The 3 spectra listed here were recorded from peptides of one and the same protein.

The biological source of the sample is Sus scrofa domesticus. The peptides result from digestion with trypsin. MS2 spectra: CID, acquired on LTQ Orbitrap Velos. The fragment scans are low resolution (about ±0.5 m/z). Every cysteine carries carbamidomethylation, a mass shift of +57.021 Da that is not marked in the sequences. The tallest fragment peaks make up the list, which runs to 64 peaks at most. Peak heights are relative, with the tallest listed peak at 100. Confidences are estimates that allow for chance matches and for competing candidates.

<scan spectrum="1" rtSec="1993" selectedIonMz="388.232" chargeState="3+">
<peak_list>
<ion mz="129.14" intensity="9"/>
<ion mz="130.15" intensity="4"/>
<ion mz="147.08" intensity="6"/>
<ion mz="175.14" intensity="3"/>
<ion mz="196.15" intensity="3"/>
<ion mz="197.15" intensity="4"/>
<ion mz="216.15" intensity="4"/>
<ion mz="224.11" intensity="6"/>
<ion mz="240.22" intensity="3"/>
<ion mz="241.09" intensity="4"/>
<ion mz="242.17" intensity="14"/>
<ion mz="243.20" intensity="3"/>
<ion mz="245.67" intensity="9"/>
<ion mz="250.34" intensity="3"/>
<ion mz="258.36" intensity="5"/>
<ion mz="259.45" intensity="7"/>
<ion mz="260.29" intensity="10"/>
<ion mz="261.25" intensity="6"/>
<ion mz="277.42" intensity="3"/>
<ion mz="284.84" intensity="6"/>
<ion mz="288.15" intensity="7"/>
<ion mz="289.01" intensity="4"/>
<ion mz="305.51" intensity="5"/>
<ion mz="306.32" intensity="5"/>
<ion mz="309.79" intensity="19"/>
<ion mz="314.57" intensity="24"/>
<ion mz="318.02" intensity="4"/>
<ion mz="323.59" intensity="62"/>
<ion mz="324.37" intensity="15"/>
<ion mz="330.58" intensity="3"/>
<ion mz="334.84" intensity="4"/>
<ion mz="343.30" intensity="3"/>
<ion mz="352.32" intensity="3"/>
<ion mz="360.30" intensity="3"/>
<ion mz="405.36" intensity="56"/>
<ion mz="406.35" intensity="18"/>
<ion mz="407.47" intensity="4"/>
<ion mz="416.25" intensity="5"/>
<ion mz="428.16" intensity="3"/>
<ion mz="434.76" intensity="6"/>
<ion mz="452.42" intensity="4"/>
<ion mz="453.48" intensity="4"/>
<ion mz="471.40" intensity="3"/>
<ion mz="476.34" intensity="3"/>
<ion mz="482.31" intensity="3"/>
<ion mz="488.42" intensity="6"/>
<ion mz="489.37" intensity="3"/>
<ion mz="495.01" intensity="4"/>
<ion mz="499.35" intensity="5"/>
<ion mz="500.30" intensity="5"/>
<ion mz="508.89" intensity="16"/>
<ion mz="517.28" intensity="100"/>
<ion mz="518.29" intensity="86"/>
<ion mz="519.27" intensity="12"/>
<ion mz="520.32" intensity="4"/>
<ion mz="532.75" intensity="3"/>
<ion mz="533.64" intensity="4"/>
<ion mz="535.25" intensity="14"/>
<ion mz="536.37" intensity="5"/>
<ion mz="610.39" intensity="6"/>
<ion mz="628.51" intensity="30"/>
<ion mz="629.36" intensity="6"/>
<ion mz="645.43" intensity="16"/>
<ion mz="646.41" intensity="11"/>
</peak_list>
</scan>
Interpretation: KYLLQEQLK 99%
Assignments:
y1 147.08
y2 260.29
y4 517.28
y5 645.43
b3 405.36
y1-H2O 129.14
y2-H2O 242.17
y5++ or b5++ 323.59
b8++ or y8-H2O++ 508.89
b3 isotope 406.35

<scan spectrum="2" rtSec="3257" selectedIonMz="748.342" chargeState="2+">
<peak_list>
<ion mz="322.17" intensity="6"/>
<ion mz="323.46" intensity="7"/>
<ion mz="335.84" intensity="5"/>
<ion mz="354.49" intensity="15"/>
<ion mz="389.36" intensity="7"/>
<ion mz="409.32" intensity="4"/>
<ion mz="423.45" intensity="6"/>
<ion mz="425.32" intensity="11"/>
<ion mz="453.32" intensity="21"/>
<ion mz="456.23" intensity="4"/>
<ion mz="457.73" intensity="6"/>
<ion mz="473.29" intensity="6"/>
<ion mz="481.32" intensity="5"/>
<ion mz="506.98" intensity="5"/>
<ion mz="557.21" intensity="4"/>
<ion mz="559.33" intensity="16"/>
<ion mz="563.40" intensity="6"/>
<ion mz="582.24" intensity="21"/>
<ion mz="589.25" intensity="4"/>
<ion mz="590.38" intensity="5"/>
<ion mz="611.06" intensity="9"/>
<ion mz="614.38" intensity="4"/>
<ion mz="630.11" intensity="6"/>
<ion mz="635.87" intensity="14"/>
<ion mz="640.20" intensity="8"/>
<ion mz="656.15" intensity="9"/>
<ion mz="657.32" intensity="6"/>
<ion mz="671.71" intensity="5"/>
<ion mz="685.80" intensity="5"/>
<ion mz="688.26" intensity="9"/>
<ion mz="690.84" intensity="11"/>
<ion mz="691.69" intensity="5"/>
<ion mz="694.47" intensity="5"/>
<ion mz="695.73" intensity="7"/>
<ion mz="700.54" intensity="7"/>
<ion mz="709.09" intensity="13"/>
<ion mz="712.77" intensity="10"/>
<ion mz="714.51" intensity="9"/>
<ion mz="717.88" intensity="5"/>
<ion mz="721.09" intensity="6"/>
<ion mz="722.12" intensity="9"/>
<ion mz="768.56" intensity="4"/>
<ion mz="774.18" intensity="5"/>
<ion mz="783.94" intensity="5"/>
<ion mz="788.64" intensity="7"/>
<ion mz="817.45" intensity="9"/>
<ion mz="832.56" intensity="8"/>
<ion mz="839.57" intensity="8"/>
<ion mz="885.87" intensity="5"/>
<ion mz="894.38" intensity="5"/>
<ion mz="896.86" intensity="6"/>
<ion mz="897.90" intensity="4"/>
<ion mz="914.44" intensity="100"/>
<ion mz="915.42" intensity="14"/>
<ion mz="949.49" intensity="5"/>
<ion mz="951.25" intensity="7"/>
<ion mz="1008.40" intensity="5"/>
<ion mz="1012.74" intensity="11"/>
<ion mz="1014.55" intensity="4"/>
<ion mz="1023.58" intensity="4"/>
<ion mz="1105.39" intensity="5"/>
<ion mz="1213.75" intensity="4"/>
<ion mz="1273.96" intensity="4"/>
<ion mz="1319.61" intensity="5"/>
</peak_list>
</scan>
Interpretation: (pyro)-QLEVEPEEPEGEK 99%
Assignments:
y5 559.33
y6 688.26
y7 817.45
y7++ 409.32
y8 914.44
y8++ 457.73
b4 453.32
b5 582.24
a4 425.32
y8 isotope 915.42

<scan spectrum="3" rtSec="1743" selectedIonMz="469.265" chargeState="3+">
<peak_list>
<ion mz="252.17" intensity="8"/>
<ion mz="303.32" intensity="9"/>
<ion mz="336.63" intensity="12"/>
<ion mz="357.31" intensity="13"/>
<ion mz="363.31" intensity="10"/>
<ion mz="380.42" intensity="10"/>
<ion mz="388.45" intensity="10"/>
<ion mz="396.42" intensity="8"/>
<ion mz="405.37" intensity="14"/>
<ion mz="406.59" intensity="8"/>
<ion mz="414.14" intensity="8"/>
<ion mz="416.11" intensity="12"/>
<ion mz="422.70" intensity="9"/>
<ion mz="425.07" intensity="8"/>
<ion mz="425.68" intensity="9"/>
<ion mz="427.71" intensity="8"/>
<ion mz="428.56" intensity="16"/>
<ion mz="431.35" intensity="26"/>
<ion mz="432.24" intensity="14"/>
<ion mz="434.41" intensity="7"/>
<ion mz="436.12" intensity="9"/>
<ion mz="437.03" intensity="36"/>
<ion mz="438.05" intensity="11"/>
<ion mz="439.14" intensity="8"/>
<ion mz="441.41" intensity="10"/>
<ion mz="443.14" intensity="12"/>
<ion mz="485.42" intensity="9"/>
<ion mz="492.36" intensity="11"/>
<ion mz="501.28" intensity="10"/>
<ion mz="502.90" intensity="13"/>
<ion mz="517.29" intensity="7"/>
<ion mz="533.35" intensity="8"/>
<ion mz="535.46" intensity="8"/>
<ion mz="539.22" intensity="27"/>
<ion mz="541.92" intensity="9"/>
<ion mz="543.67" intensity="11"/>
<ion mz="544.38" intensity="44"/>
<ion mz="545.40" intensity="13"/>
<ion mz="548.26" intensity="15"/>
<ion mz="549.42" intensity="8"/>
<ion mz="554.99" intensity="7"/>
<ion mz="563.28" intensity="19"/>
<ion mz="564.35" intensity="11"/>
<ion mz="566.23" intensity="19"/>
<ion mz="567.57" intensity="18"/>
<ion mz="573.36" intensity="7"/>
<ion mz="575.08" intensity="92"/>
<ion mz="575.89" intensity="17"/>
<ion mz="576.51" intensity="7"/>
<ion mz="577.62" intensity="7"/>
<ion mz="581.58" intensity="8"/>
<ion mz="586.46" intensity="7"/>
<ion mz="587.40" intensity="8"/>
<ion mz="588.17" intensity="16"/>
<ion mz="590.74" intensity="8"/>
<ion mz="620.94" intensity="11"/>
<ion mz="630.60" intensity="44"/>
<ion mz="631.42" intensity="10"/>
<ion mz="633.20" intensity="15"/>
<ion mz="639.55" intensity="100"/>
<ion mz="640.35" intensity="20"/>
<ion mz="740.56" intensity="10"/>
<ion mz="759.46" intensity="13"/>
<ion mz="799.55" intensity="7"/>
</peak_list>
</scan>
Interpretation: KEFELSKLQQR 99%
Assignments:
y2 303.32
y3 431.35
y4 544.38
y6 759.46
y6++ 380.42
y7++ 437.03
y8++ 501.28
y9++ 575.08
y10++ 639.55
b3 405.37
y10-H2O++ 630.60
b4-NH3 517.29
y4 isotope 545.40

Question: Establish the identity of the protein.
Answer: Lon protease homolog, mitochondrial (LONP1, A0A8D1J7Z7).

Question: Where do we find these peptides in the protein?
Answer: QLEVEPEEPEGEK (220-232), KEFELSKLQQR (368-378), KYLLQEQLK (393-401).

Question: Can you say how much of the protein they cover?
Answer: In residues: 33 of 987, or 3%.